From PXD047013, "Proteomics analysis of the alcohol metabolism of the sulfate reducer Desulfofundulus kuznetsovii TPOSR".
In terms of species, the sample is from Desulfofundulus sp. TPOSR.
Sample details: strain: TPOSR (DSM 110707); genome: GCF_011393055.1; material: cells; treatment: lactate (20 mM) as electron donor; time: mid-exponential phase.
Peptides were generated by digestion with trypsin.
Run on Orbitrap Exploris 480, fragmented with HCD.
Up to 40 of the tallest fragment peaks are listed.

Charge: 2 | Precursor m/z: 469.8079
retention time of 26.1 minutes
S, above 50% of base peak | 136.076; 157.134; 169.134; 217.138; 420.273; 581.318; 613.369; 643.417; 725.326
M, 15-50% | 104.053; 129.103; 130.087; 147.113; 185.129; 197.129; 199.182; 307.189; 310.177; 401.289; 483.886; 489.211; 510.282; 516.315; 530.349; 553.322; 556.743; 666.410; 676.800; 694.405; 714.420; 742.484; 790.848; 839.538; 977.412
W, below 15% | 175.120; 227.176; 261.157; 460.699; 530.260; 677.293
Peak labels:
- y1, 147.113
- y2, 261.157
- y6, 643.417
- y7, 742.484
- y8, 839.538
- y8 2+, 420.273
- b2, 197.129
- y1-H2O, 129.103
- y1-NH3, 130.087
- a2, 169.134
Interpretation: VPVLGVINK (99%)
Modified residues: none
Chemical formula: C44H79N11O11
Monoisotopic mass: 937.5961 Da
Share of listed intensity explained: 30%
Cleavages seen: 5 of 8
From protein: Iron-only hydrogenase maturation protein HydF (SAMN02745219_01261, A0A1M6ENH9)
Neutral mass: 937.601 Da
Apparently also in the isolation window: RQGPAALTPDLLR [z=3] - y1 175.120, y3 401.289, b5 510.282, y4 516.315, b6 581.318, y5 613.369, b7 694.405, y6 714.420